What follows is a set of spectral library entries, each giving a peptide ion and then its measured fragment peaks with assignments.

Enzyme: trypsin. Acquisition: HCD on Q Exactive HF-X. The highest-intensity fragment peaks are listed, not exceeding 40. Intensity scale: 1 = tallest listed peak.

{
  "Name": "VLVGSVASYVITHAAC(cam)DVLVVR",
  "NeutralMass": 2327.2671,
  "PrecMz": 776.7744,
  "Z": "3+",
  "mass_to_charge": [120.082, 175.121, 185.167, 200.204, 213.163, 218.214, 226.122, 244.132, 300.921, 312.233, 315.207, 325.189, 438.277, 570.312, 585.414, 677.376, 721.378, 726.909, 746.386, 758.448, 808.441, 820.448, 846.436, 847.439, 851.962, 860.468, 887.479, 893.459, 917.480, 931.511, 937.013, 980.537, 1002.549, 1009.044, 1058.578, 1121.594, 1139.619, 1140.609, 1240.669, 1353.748],
  "ab": [0.07, 0.09, 0.95, 0.06, 1.00, 0.06, 0.05, 0.07, 0.08, 0.08, 0.06, 0.07, 0.06, 0.06, 0.08, 0.06, 0.06, 0.06, 0.06, 0.09, 0.07, 0.10, 0.06, 0.06, 0.20, 0.07, 0.37, 0.07, 0.06, 0.14, 0.14, 0.13, 0.16, 0.72, 0.59, 0.06, 0.19, 0.07, 0.24, 0.15],
  "ion": ["", "y1", "a2", "", "b2", "", "VGS-H2O internal", "VGS internal", "", "b3", "", "", "b5-H2O", "y10++", "y5", "y12++", "", "y13++", "", "", "y14++", "", "", "", "y15++", "y7", "y16++", "", "", "y8", "y17++", "y18++", "y9", "y19++", "y20++", "y10-H2O", "y10", "", "y11", "y12"]
}
Conf.: 99%

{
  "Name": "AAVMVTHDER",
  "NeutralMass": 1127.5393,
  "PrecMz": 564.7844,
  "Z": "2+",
  "mass_to_charge": [110.073, 115.088, 120.083, 129.104, 136.077, 143.120, 158.094, 166.063, 171.115, 175.121, 186.126, 197.131, 214.121, 231.118, 237.138, 242.153, 243.185, 251.105, 286.191, 300.951, 303.217, 304.165, 373.194, 415.701, 444.210, 449.258, 466.284, 493.744, 498.217, 509.189, 514.757, 531.708, 547.261, 556.254, 657.302, 733.341, 756.375, 887.414, 891.450, 915.461],
  "ab": [0.10, 0.12, 0.41, 1.00, 0.13, 0.14, 0.10, 0.13, 0.12, 0.63, 0.29, 0.16, 0.14, 0.10, 0.23, 0.38, 0.11, 0.11, 0.38, 0.11, 0.11, 0.35, 0.11, 0.34, 0.21, 0.41, 0.44, 0.18, 0.28, 0.18, 0.21, 0.13, 0.21, 0.18, 0.46, 0.14, 0.35, 0.44, 0.26, 0.17],
  "ion": ["H immonium", "a2", "", "", "", "", "y1-NH3", "", "", "y1", "", "", "", "", "", "b3", "", "", "", "", "", "y2", "b4", "", "y7++", "", "", "y8++", "", "", "", "", "", "y4", "y5", "", "y6", "y7", "", ""]
}
Conf.: 99%

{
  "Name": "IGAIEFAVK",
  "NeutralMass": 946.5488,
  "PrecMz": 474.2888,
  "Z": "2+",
  "mass_to_charge": [104.054, 110.073, 115.088, 120.083, 129.104, 130.088, 136.078, 143.084, 143.120, 147.115, 157.136, 171.115, 175.092, 185.131, 187.147, 197.132, 201.126, 215.142, 223.110, 242.153, 246.183, 300.957, 302.138, 317.223, 348.159, 464.292, 518.268, 548.328, 550.267, 589.306, 593.336, 605.340, 688.373, 692.374, 706.421, 732.453, 777.461, 805.457, 834.484, 962.463],
  "ab": [0.17, 0.11, 0.23, 0.09, 0.10, 0.08, 0.14, 0.19, 0.12, 0.20, 0.15, 0.44, 0.06, 0.07, 0.08, 0.07, 0.09, 0.06, 0.13, 0.19, 0.07, 0.06, 0.06, 0.10, 0.06, 0.15, 0.06, 0.06, 0.09, 0.10, 0.23, 0.12, 0.06, 0.40, 0.19, 0.11, 0.30, 0.19, 1.00, 0.06],
  "ion": ["", "", "", "F immonium", "y1-H2O", "y1-NH3", "", "", "a2", "y1", "AI-CO internal", "b2", "", "AI internal", "", "", "", "", "", "b3", "y2", "", "", "y3", "EFA internal", "y4", "", "", "", "", "y5", "", "", "", "y6", "", "y7", "", "y8", ""]
}
Conf.: 99%

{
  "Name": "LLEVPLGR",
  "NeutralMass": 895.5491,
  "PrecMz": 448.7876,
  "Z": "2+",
  "mass_to_charge": [120.082, 129.104, 131.120, 136.077, 157.136, 175.121, 183.115, 187.110, 199.183, 201.126, 215.142, 219.152, 221.645, 227.178, 229.122, 232.143, 243.137, 246.130, 257.098, 271.180, 274.126, 276.070, 300.923, 342.206, 343.103, 356.221, 382.251, 389.154, 395.207, 424.275, 425.255, 442.283, 508.297, 541.353, 573.381, 623.323, 652.388, 670.397, 783.351, 783.487],
  "ab": [0.07, 0.03, 0.13, 0.06, 0.03, 0.08, 0.04, 0.04, 0.91, 0.05, 0.04, 0.02, 0.11, 0.48, 0.02, 0.06, 0.10, 0.03, 0.02, 0.03, 0.04, 0.03, 0.06, 0.04, 0.04, 0.23, 0.03, 0.04, 0.05, 0.02, 0.07, 0.80, 0.11, 0.36, 0.03, 0.25, 0.10, 1.00, 0.16, 0.13],
  "ion": ["", "", "", "", "", "y1", "", "", "a2", "EV-CO internal", "LE-CO internal", "", "y4++", "b2", "EV internal", "y2", "LE internal", "", "", "y5++", "", "", "", "LEV internal", "", "b3", "", "", "", "y4-H2O", "y4-NH3", "y4", "", "y5", "", "", "y6-H2O", "y6", "", "y7"]
}
Conf.: 99%